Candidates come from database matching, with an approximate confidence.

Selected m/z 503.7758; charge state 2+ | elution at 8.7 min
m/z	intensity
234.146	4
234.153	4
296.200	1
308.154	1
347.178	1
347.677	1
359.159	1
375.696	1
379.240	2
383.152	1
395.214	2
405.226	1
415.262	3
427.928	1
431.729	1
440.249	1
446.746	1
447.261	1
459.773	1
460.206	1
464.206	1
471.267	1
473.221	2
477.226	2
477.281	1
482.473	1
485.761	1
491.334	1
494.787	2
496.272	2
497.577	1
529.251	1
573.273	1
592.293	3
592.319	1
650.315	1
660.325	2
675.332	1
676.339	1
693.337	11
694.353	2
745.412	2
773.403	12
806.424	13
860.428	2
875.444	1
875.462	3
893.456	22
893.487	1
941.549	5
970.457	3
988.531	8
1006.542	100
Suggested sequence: LSITKDDSK
Est. probability: 0.99
Calculated monoisotopic mass: 1005.5342 Da
Explained intensity: 73%
From protein: Ig heavy chain variable region (A0A6B9SE14)
Protein's organism: Bos taurus
Fragment matches:
234.146  y2
464.206  y4
592.293  y5
693.337  y6
347.178  y6++
806.424  y7
893.456  y8
415.262  b4
773.403  b7
860.428  b8
675.332  y6-H2O
875.444  y8-H2O
296.200  b3-H2O
745.412  a7
1006.542  parent
460.206  int. TKDD

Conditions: Material from Bos taurus was analysed. Conditions of this sample: material: feces; setting: rewilded free-ranging herd, forest and coastal foraging; extract: microbial cell protein, in-gel tryptic digest. Enzyme used for proteolysis: trypsin. The spectra were recorded on timsTOF Pro.